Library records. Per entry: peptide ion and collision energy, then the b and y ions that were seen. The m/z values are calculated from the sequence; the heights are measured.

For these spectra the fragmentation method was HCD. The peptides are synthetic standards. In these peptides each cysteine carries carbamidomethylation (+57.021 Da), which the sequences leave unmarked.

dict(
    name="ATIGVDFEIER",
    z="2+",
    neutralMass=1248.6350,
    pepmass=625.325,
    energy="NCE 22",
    peaks={173.092: (167, "b2"), 175.119: (49, "y1"), 286.176: (43, "b3"), 304.162: (50, "y2"), 343.198: (198, "b4"), 417.246: (60, "y3"), 442.266: (177, "b5"), 454.230: (19, "y7^2"), 482.740: (12, "y8^2"), 539.282: (1000, "y9^2"), 546.288: (86, "y4"), 557.293: (55, "b6"), 589.806: (100, "y10^2"), 693.357: (169, "y5"), 704.361: (15, "b7"), 808.384: (740, "y6"), 833.404: (23, "b8"), 907.452: (241, "y7"), 946.488: (20, "b9"), 964.473: (927, "y8"), 1075.531: (9, "b10"), 1077.557: (230, "y9")}
)

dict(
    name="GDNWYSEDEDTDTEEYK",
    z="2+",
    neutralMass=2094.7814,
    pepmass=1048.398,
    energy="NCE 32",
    peaks={147.113: (124, "y1"), 173.056: (139, "b2"), 287.099: (717, "b3"), 310.176: (374, "y2"), 439.219: (205, "y3"), 473.178: (347, "b4"), 568.261: (212, "y4"), 636.241: (141, "b5"), 669.309: (502, "y5"), 723.273: (32, "b6"), 784.336: (199, "y6"), 885.384: (382, "y7"), 1000.411: (246, "y8"), 1129.453: (224, "y9"), 1244.480: (395, "y10"), 1373.523: (226, "y11"), 1460.555: (1000, "y12"), 1623.618: (438, "y13")}
)

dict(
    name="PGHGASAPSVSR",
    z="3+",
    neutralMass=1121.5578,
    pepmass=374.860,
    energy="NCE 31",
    peaks={146.574: (25, "b3^2"), 155.081: (67, "b2"), 175.119: (214, "y1"), 210.603: (61, "b5^2"), 254.119: (124, "b6^2"), 262.151: (128, "y2"), 273.156: (616, "y5^2"), 289.638: (38, "b7^2"), 292.140: (70, "b3"), 349.162: (106, "b4"), 361.219: (201, "y3"), 420.199: (126, "b5"), 448.251: (1000, "y4"), 507.231: (189, "b6"), 545.304: (825, "y5"), 578.268: (203, "b7")}
)

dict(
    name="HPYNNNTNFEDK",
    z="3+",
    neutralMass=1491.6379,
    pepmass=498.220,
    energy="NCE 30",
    peaks={147.113: (1000, "y1"), 235.119: (928, "b2"), 262.140: (698, "y2"), 313.638: (27, "b5^2"), 370.659: (34, "b6^2"), 391.182: (299, "y3"), 398.182: (387, "b3"), 512.225: (366, "b4"), 538.251: (603, "y4"), 626.268: (449, "b5"), 652.294: (830, "y5"), 740.311: (220, "b6"), 753.341: (519, "y6"), 867.384: (154, "y7")}
)

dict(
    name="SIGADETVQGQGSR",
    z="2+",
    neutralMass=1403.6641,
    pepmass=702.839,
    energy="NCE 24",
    peaks={175.119: (65, "y1"), 201.123: (514, "b2"), 258.145: (364, "b3"), 262.151: (67, "y2"), 319.172: (401, "y3"), 329.182: (236, "b4"), 366.193: (3, "y7^2"), 416.717: (6, "y8^2"), 444.209: (166, "b5"), 447.231: (112, "y4"), 481.239: (22, "y9^2"), 504.252: (928, "y5"), 538.752: (47, "y10^2"), 573.251: (194, "b6"), 574.271: (65, "y11^2"), 602.781: (550, "y12^2"), 632.311: (1000, "y6"), 659.323: (75, "y13^2"), 674.299: (89, "b7"), 731.379: (529, "y7"), 773.368: (84, "b8"), 832.427: (538, "y8"), 901.426: (94, "b9"), 958.448: (26, "b10"), 961.470: (283, "y9"), 1076.497: (494, "y10"), 1086.506: (44, "b11"), 1143.528: (9, "b12"), 1147.534: (96, "y11"), 1204.555: (717, "y12"), 1230.560: (10, "b13")}
)

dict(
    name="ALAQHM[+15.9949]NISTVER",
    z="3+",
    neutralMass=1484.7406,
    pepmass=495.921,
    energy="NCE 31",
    peaks={175.119: (162, "y1"), 185.128: (320, "b2"), 304.162: (65, "y2"), 391.684: (92, "b7^2"), 403.230: (96, "y3"), 448.226: (92, "b8^2"), 491.742: (210, "b9^2"), 504.278: (306, "y4"), 551.769: (371, "y9^2"), 591.310: (1000, "y5"), 615.798: (87, "y10^2"), 651.317: (716, "y11^2"), 704.394: (60, "y6"), 707.859: (72, "y12^2"), 782.361: (162, "b7")}
)

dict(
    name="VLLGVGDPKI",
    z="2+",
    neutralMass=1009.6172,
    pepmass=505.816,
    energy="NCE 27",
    peaks={132.102: (24, "y1"), 213.160: (785, "b2"), 260.197: (41, "y2"), 314.687: (11, "y6^2"), 326.244: (80, "b3"), 357.250: (966, "y3"), 383.265: (92, "b4"), 399.740: (103, "y8^2"), 456.282: (20, "y9^2"), 472.277: (20, "y4"), 482.334: (40, "b5"), 529.298: (185, "y5"), 539.355: (4, "b6"), 628.366: (105, "y6"), 654.382: (49, "b7"), 685.388: (684, "y7"), 751.435: (3, "b8"), 798.472: (1000, "y8"), 911.556: (104, "y9")}
)

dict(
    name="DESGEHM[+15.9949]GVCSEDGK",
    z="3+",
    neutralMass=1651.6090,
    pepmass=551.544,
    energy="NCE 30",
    peaks={147.113: (33, "y1"), 204.134: (134, "y2"), 245.077: (324, "b2"), 319.161: (58, "y3"), 332.109: (41, "b3"), 348.137: (39, "y6^2"), 448.204: (15, "y4"), 499.700: (13, "y9^2"), 535.236: (105, "y5"), 568.229: (104, "y10^2"), 632.750: (29, "y11^2"), 661.261: (185, "y12^2"), 695.266: (240, "y6"), 704.777: (1000, "y13^2"), 769.298: (18, "y14^2"), 794.335: (14, "y7"), 851.356: (91, "y8"), 859.289: (22, "b8"), 958.357: (21, "b9"), 998.392: (44, "y9"), 1205.420: (29, "b11")}
)

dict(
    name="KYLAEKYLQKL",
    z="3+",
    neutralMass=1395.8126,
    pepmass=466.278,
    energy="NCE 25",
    peaks={132.102: (183, "y1"), 260.197: (180, "y2"), 292.166: (46, "b2"), 332.705: (149, "y5^2"), 367.216: (12, "b6^2"), 388.255: (82, "y3"), 396.753: (84, "y6^2"), 405.250: (66, "b3"), 448.747: (98, "b7^2"), 461.274: (612, "y7^2"), 476.287: (80, "b4"), 496.792: (189, "y8^2"), 501.340: (255, "y4"), 505.289: (70, "b8^2"), 553.334: (512, "y9^2"), 569.319: (122, "b9^2"), 605.329: (258, "b5"), 633.366: (268, "b10^2"), 634.866: (1000, "y10^2"), 664.403: (320, "y5"), 733.424: (142, "b6"), 792.498: (44, "y6"), 921.540: (29, "y7"), 992.578: (82, "y8"), 1137.630: (33, "b9")}
)

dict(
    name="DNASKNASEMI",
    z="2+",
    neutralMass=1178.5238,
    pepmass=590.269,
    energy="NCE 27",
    peaks={132.102: (436, "y1"), 230.077: (351, "b2"), 263.142: (683, "y2"), 301.114: (133, "b3"), 388.146: (52, "b4"), 392.185: (25, "y3"), 394.680: (39, "b8^2"), 459.202: (211, "b9^2"), 475.734: (52, "y9^2"), 524.722: (31, "b10^2"), 630.284: (26, "b6"), 701.321: (112, "b7"), 788.353: (84, "b8"), 792.392: (46, "y7"), 879.424: (185, "y8"), 917.396: (1000, "b9"), 950.461: (190, "y9"), 1048.436: (249, "b10")}
)

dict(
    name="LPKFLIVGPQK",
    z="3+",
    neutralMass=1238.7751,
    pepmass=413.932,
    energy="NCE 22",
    peaks={147.113: (31, "y1"), 186.616: (24, "y3^2"), 211.144: (21, "b2"), 215.126: (66, "y4^2"), 264.661: (245, "y5^2"), 275.171: (13, "y2"), 300.199: (62, "b5^2"), 321.203: (26, "y6^2"), 339.239: (12, "b3"), 356.741: (146, "b6^2"), 372.224: (234, "y3"), 377.745: (4, "y7^2"), 406.276: (47, "b7^2"), 429.246: (910, "y4"), 434.786: (6, "b8^2"), 486.307: (61, "b4"), 515.326: (74, "y9^2"), 528.314: (1000, "y5"), 547.342: (4, "b10^2"), 563.853: (716, "y10^2"), 599.392: (556, "b5"), 641.398: (95, "y6"), 712.476: (460, "b6"), 754.482: (19, "y7"), 811.544: (31, "b7"), 868.565: (12, "b8"), 901.551: (73, "y8"), 1029.646: (4, "y9")}
)